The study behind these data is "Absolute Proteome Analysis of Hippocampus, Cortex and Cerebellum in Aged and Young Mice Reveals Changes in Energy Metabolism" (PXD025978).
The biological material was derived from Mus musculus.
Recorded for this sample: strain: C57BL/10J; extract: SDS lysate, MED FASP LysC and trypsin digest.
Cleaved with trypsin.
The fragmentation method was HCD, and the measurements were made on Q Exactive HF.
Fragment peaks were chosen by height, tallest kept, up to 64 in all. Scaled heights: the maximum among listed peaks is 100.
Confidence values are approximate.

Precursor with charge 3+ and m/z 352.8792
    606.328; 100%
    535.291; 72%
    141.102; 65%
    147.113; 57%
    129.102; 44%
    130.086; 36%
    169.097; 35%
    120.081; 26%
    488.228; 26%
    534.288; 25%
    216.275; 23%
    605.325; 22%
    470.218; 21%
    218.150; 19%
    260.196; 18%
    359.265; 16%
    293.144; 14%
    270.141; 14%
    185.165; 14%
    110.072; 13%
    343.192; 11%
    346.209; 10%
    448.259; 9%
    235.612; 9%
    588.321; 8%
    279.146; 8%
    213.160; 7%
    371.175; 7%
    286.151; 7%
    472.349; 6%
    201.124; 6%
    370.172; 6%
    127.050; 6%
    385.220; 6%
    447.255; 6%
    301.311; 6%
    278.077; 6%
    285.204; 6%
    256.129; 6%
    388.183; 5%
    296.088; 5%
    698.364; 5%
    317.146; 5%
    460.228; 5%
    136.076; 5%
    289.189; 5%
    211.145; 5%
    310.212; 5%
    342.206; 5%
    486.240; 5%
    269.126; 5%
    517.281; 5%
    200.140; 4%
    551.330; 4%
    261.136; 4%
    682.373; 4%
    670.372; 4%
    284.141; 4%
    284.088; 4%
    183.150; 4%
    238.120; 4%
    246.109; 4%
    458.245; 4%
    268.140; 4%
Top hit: ERVCPLVIK
ID confidence: secure
Other contenders: n/a
PTMs: none | Theoretical neutral mass: 1055.6161 Da | Mass error: -0.3 ppm | Explained intensity: 32% | Protein: Protein MON2 homolog (Mon2, Q80TL7) | Species: Mus musculus | Order not shown by the fragments: E1-R2
Peak identities: 129.102 y1-H2O, 130.086 y1-NH3, 147.113 y1, 235.612 b4-H2O²⁺, 260.196 y2, 268.140 b2-H2O, 269.126 b2-NH3, 284.141 b5-H2O²⁺, 285.204 y5²⁺, 286.151 b2, 293.144 b5²⁺, 310.212 internal PLV, 359.265 y3, 385.220 b3, 470.218 b4-H2O, 472.349 y4, 488.228 b4, 670.372 a6, 698.364 b6